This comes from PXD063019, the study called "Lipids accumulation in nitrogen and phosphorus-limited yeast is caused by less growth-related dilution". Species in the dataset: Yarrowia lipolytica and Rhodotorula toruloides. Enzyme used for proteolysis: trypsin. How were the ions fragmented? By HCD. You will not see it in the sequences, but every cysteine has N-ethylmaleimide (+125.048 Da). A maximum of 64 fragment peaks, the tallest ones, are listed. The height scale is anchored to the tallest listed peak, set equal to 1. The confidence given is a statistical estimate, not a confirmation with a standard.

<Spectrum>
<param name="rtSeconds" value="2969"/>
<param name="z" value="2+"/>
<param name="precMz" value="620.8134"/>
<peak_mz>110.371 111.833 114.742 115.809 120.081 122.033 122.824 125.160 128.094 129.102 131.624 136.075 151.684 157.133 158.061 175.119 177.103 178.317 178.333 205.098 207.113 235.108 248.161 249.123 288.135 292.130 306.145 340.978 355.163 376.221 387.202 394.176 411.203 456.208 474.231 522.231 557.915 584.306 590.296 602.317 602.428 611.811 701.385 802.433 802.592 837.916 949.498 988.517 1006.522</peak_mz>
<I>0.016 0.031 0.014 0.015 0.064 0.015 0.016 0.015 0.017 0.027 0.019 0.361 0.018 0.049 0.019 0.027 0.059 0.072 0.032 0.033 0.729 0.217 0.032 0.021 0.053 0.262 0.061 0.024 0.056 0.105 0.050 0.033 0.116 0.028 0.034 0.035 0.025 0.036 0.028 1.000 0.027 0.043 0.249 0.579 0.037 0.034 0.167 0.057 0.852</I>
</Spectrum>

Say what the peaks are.
248.16 → y2 +TK
376.22 → y4 +GA
602.32 → y6 +PE
701.39 → y7 +V
802.43 → y8 +T
949.50 → y9 +F
1006.52 → y10 +G
235.11 → b2 +AY
292.13 → b3 +G
129.10 → y1-H2O
584.31 → y6-H2O
988.52 → y10-H2O
522.23 → b5-H2O
207.11 → a2
611.81 → prec-H2O 2+
177.10 → internal-GF-CO
205.10 → internal-GF
249.12 → internal-FT
288.14 → internal-GFT-H2O
306.15 → internal-GFT
355.16 → internal-PEGA
456.21 → internal-PEGAT
120.08 → Imm-F
136.08 → Imm-Y

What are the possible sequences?
AYGFTVPEGATK
Assignment confidence: confident

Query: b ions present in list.
b2 and b3.